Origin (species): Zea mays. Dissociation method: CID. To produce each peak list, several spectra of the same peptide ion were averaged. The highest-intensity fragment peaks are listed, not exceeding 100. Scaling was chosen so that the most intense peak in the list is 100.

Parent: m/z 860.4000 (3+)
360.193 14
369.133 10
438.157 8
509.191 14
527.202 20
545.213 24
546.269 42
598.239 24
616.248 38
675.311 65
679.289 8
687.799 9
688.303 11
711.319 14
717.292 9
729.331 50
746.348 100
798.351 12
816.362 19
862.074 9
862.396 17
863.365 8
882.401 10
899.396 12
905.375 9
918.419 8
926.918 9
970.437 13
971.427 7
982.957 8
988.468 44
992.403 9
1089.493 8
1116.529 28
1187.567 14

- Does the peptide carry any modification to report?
  None to report.

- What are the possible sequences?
  EEQSAALSTATDSTAQELAEWNAR
Estimated confidence: 0.99

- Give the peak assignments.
  y3 at 360.193, y4 at 546.269, y5 at 675.311, y6 at 746.348, y9 at 1116.529, y10 at 1187.567, y16^2+ at 882.401, b5 at 545.213, b6 at 616.248, b7 at 729.331, b8 at 816.362, b11 at 1089.493, b3-H2O at 369.133, b5-H2O at 527.202, b6-H2O at 598.239, b7-H2O at 711.319, b8-H2O at 798.351, b9-H2O at 899.396, b10-H2O at 970.437, b10-NH3 at 971.427

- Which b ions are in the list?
  b5, b6, b7, b8 and b11.